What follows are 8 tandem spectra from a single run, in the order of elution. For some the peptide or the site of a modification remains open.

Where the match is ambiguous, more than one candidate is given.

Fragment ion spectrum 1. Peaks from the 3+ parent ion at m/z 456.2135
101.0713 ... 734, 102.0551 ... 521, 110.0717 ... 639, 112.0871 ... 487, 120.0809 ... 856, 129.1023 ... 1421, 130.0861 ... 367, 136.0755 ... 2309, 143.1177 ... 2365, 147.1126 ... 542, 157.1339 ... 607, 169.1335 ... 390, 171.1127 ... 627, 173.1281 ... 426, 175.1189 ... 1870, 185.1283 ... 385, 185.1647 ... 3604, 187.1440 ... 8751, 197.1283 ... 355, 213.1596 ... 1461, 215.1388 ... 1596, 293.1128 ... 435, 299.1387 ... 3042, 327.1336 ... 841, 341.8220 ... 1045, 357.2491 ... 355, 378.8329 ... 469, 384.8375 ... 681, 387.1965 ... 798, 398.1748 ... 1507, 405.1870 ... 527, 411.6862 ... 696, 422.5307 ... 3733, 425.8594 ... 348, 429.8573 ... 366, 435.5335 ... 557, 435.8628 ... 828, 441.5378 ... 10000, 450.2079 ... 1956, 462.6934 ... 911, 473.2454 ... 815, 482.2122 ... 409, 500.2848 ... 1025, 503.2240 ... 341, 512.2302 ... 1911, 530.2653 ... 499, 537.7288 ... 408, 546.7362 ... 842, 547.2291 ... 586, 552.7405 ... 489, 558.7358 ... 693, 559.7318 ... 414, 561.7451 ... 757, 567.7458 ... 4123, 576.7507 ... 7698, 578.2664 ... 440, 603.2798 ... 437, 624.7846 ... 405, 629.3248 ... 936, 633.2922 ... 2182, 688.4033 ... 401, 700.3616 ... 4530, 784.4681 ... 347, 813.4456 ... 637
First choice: TLEVEVQGPGSGR and a calcium ion in place of two protons (+37.947 Da), position not fixed by the fragments (confidence 90%)
Identified fragments:
101.0713,imm Q
102.0551,imm E
112.0871,imm R-NH3
175.1189,y1
187.1440,a2
197.1283,b2-H2O
215.1388,b2
341.8220,y10+++
384.8375,y11+++
422.5307,y12+++
450.2079,p-H2O+++
462.6934,y9++
473.2454,y5
503.2240,y10-H2O++
512.2302,y10++
530.2653,y6
567.7458,y11-H2O++
576.7507,y11++
624.7846,y12-NH3++
633.2922,y12++

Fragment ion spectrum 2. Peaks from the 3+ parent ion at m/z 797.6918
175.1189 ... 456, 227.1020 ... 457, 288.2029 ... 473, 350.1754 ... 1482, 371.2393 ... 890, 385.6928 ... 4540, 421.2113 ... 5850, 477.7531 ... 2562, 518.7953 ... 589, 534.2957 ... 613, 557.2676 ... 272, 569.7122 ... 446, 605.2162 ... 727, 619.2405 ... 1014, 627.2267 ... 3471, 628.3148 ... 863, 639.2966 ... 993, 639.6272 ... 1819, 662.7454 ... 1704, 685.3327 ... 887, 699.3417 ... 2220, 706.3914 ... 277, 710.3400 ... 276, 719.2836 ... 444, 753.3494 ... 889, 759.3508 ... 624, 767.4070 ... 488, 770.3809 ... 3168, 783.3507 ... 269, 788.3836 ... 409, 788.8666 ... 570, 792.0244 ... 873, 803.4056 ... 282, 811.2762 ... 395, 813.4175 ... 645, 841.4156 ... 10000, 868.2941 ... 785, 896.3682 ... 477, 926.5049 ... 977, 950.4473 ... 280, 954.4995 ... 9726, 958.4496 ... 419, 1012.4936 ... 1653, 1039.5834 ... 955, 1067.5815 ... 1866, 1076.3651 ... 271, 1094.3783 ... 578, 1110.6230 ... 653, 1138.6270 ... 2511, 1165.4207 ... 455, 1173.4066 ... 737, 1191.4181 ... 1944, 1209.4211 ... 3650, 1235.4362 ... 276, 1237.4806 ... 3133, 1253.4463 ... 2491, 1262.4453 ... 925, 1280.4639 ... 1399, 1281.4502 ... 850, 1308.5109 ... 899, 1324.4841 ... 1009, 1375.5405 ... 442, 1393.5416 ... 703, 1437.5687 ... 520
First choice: RAEAEAAAALIAPEDTPAEVGGED with a calcium ion in place of two protons (+37.947 Da); the site is not settled (confidence 40%); none of these (confidence 60%)
Identified fragments:
350.1754,b7++
385.6928,b8++
421.2113,b9++
477.7531,b10++
534.2957,b11++
557.2676,b5
699.3417,b7
753.3494,b8-NH3
759.3508,b15++
770.3809,b8
813.4175,a9
841.4156,b9
926.5049,a10
954.4995,b10
1039.5834,a11
1067.5815,b11
1110.6230,a12
1138.6270,b12
1235.4362,y12-H2O
1253.4463,y12
1324.4841,y13
1437.5687,y14

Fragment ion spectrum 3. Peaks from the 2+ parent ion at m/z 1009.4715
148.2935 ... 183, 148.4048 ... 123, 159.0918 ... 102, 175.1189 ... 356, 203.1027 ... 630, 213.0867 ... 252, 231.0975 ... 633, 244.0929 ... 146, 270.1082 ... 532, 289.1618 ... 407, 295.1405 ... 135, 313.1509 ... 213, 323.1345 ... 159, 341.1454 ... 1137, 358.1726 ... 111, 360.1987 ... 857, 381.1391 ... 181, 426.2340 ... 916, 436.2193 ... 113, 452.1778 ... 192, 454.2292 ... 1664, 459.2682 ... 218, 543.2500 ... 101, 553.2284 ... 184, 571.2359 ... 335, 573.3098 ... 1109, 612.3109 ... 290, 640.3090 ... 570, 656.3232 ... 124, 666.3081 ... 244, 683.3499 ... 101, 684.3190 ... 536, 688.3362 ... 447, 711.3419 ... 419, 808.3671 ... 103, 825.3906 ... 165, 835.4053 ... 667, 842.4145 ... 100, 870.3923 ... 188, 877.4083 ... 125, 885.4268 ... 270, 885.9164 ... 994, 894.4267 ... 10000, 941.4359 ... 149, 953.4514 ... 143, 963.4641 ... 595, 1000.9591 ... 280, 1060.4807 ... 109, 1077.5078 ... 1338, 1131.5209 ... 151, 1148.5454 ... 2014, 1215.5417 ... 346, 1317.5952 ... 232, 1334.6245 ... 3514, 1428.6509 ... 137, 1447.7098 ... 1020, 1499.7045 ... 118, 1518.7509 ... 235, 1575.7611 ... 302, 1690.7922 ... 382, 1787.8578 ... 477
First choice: TEPN[+0.9840]GAIWANQFDNVANR (confidence 99%)
Identified fragments:
159.0918,imm W
175.1189,y1
203.1027,a2
213.0867,b2-H2O
231.0975,b2
244.0929,int(N[+0.9840]GA)
270.1082,int(PN[+0.9840]G)
289.1618,y2
341.1454,int(PN[+0.9840]GA)
360.1987,y3
454.2292,int(PN[+0.9840]GAI)
459.2682,y4
553.2284,b6-H2O
571.2359,b6
573.3098,y5
640.3090,int(PN[+0.9840]GAIW)
656.3232,a7
666.3081,b7-H2O
684.3190,b7
688.3362,y6
835.4053,y7
870.3923,b8
885.4268,y16-H2O++
885.9164,y16-NH3++
894.4267,y16++
941.4359,b9
963.4641,y8
1000.9591,p-NH3++
1060.4807,y9-NH3
1077.5078,y9
1131.5209,y10-NH3
1148.5454,y10
1317.5952,y11-NH3
1334.6245,y11
1447.7098,y12
1518.7509,y13
1575.7611,y14
1690.7922,y15
1787.8578,y16

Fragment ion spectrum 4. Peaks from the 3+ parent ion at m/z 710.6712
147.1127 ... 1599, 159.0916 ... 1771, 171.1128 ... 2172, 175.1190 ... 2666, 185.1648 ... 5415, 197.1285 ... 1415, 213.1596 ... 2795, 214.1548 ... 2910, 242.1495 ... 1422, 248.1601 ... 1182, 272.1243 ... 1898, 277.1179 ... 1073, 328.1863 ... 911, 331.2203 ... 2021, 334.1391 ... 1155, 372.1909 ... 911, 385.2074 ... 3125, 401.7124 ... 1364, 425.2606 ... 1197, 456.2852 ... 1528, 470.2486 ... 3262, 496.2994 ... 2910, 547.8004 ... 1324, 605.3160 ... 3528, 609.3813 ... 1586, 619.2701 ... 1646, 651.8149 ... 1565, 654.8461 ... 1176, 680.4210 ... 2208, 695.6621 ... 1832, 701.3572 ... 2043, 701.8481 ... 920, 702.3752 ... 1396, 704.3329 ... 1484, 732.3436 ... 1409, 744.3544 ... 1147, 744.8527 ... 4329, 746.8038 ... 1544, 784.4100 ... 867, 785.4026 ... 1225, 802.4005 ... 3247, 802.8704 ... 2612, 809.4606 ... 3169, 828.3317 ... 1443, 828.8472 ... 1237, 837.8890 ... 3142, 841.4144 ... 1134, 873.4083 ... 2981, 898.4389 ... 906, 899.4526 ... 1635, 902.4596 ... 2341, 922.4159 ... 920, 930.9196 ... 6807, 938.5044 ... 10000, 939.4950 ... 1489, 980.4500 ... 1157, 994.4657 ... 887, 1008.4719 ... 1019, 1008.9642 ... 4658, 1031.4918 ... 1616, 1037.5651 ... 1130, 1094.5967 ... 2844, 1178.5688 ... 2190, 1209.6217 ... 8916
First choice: LGVDAADWWQAN[+0.9840]GAEVDRR (confidence 95%)
Identified fragments:
159.0916,imm W
171.1128,b2
175.1190,y1
272.1243,int(GVD)
331.2203,y2
385.2074,b4
401.7124,y7++
651.8149,y11++
744.8527,y12++
784.4100,y7-H2O
837.8890,y14++
873.4083,y15++
930.9196,y16++
980.4500,y17++
1008.9642,y18++

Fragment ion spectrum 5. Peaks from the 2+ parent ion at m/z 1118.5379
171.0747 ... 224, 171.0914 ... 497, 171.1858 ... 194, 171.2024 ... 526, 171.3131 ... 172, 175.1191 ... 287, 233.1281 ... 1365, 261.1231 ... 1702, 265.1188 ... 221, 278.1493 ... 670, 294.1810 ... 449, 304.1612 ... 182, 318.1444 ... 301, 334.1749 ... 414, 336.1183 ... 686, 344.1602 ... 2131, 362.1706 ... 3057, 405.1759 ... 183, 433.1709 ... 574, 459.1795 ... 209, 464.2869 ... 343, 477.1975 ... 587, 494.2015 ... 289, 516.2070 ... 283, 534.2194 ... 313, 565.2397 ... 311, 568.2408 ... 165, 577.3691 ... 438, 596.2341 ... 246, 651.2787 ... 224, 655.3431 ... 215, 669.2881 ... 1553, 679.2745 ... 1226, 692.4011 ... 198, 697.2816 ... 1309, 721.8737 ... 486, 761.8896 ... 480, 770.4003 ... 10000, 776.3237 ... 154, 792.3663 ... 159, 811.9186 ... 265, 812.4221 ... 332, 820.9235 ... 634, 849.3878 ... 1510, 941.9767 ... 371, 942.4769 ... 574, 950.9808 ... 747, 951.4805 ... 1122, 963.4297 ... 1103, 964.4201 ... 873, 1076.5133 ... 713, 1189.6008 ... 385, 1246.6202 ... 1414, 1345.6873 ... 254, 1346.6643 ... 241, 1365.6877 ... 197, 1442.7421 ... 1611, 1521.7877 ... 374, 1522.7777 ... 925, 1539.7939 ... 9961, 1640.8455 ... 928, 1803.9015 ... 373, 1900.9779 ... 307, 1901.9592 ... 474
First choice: N[+0.9840]GYPYTPPVGLINGLNASCER (confidence 85%); none of these (confidence 15%)
Identified fragments:
175.1191,y1
233.1281,int(YP-CO)
261.1231,int(YP)
265.1188,int(YT)
294.1810,int(PPV)
304.1612,y2
318.1444,int(GYP)
336.1183,b3
344.1602,int(PYT-H2O)
362.1706,int(PYT)
405.1759,a4
433.1709,b4
464.2869,int(PPVGL)
494.2015,y4
565.2397,y5
568.2408,a5
577.3691,int(PPVGLI)
596.2341,b5
655.3431,int(PYTPPV)
669.2881,a6
697.2816,b6
721.8737,y14++
761.8896,y15-NH3++
770.4003,y15++
776.3237,b7-H2O
792.3663,y7
811.9186,y16-H2O++
812.4221,y16-H2O++ isotope
820.9235,y16++
849.3878,y8
941.9767,y18-H2O++
942.4769,y18-NH3++
950.9808,y18++
951.4805,y18++ isotope
963.4297,y9
1076.5133,y10
1189.6008,y11
1246.6202,y12
1345.6873,y13
1442.7421,y14
1521.7877,y15-H2O
1522.7777,y15-NH3
1539.7939,y15
1640.8455,y16
1803.9015,y17

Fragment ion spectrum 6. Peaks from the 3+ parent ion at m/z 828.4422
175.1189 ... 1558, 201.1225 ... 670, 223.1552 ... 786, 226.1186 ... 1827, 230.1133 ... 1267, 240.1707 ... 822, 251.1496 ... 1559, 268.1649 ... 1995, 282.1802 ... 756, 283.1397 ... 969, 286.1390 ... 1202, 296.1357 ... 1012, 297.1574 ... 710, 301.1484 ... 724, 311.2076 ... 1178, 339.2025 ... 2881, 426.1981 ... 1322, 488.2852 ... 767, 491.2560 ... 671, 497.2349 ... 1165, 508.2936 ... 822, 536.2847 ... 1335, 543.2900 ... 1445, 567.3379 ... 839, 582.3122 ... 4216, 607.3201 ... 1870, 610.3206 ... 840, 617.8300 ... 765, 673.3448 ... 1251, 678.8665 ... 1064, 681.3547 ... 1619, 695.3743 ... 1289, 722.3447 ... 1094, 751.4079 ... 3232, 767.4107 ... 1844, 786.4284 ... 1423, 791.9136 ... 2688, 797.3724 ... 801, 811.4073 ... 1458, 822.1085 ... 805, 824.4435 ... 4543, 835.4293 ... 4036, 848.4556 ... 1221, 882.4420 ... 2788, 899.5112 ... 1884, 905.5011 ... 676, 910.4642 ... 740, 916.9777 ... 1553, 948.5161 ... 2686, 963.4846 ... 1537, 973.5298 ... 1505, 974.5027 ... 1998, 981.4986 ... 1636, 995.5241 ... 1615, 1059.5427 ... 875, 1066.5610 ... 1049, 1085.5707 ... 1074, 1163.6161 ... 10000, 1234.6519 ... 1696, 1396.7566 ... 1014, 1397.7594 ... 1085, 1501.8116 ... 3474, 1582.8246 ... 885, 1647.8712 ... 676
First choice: QTAPQAEALAPGLAPALAEDLAHAR as its M+1 isotope (confidence 99%)
Identified fragments:
175.1189,y1
226.1186,int(APG)
230.1133,b2
268.1649,int(PGL)
282.1802,int(LAP)
283.1397,b3-H2O
297.1574,int(APQ)
301.1484,b3
339.2025,int(LAPG)
426.1981,int(PQAE)
497.2349,int(PQAEA)
567.3379,y5
582.3122,y11++
610.3206,int(PQAEAL)
617.8300,y12++
751.4079,y15++
797.3724,b8
811.4073,y7
822.1085,p-H2O+++
882.4420,y8
910.4642,b9
963.4846,b10-H2O
981.4986,b10
995.5241,y9
1066.5610,y10
1163.6161,y11
1234.6519,y12
1501.8116,y15

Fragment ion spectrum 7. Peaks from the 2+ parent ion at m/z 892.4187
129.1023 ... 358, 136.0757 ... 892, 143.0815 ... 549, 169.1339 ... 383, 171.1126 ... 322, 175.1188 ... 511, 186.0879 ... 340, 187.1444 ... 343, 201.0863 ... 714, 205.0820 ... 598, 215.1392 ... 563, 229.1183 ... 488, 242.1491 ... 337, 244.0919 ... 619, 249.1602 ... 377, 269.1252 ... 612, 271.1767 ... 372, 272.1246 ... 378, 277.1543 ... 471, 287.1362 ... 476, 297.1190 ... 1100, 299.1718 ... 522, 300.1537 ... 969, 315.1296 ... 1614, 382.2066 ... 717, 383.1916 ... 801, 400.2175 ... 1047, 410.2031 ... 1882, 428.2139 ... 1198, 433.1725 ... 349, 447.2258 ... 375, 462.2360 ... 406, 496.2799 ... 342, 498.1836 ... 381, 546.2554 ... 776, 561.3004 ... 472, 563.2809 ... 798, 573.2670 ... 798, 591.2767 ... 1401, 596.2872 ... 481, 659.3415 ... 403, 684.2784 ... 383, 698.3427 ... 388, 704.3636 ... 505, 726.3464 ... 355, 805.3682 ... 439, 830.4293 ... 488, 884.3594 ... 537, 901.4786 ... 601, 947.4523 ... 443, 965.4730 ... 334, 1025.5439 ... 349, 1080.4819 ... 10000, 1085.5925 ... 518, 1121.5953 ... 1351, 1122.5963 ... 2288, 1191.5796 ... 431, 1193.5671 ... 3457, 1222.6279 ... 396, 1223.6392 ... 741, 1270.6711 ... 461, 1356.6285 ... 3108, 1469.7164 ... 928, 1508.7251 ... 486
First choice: EGGALYLPVAESVAEAAD with a sodium ion in place of a proton (+21.982 Da) (unlocalised) (confidence 90%)
Identified fragments:
136.0757,imm Y
143.0815,int(AA)
171.1126,int(VA)
186.0879,int(GGA)
201.0863,int(AE)
205.0820,y2
242.1491,int(GAL)
244.0919,b3
249.1602,int(LY-CO)
277.1543,int(LY)
287.1362,a4
297.1190,b4-H2O
299.1718,int(GGAL)
300.1537,int(VAE)
315.1296,b4
400.2175,a5
410.2031,b5-H2O
428.2139,b5
498.1836,y5
563.2809,a6
573.2670,b6-H2O
591.2767,b6
684.2784,y7
704.3636,b7
884.3594,y9
1080.4819,y11
1193.5671,y12
1356.6285,y13
1469.7164,y14
1508.7251,b15

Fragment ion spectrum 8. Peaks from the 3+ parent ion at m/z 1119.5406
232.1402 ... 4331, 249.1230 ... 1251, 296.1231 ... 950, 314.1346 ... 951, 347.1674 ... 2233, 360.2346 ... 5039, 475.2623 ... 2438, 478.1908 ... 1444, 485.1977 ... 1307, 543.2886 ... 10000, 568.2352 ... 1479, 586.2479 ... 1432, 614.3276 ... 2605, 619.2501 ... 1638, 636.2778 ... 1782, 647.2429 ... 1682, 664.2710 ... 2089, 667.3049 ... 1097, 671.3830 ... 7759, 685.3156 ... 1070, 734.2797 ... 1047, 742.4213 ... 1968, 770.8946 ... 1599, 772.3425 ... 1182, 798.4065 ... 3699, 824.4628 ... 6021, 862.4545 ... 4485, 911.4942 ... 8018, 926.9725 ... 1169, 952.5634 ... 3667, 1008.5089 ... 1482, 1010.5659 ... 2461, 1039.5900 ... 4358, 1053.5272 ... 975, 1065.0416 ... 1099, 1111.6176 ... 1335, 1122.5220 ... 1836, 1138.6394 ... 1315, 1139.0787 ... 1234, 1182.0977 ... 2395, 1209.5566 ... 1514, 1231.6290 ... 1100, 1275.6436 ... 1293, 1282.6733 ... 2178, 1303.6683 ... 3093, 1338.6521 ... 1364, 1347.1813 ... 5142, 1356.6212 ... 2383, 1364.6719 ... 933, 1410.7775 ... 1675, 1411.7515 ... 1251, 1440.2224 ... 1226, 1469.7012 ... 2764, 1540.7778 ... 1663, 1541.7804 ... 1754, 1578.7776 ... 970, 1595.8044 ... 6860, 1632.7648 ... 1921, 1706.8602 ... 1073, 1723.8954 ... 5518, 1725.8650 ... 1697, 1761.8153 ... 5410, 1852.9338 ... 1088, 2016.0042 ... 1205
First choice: FTDNWSGSVSFLYEPSEGNTVSPLAPVN[+0.9840]GRK (confidence 99%)
Identified fragments:
249.1230,b2
296.1231,int(EPS-H2O)
314.1346,int(EPS)
360.2346,y3
475.2623,y4
478.1908,b4
485.1977,int(PSEGN)
586.2479,int(PSEGNT)
636.2778,a5
647.2429,b5-NH3
664.2710,b5
671.3830,y6
734.2797,b6-NH3
742.4213,y7
862.4545,y17++
926.9725,y18++
952.5634,y9
1008.5089,y19++
1039.5900,y10
1065.0416,y20++
1182.0977,y22++
1231.6290,y23++
1303.6683,y25++
1338.6521,y26-NH3++
1347.1813,y26++
1410.7775,y14
1440.2224,y27++
1706.8602,y17-NH3
1723.8954,y17
1852.9338,y18
2016.0042,y19

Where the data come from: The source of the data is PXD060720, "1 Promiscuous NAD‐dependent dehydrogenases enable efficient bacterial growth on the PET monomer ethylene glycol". The analysed material came from Paracoccus denitrificans SD1. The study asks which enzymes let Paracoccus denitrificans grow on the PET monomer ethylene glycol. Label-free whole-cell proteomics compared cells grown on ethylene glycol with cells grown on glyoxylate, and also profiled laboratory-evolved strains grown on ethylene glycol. The digesting enzyme was trypsin. Spectra were acquired by HCD fragmentation; the instrument was Orbitrap Exploris 480.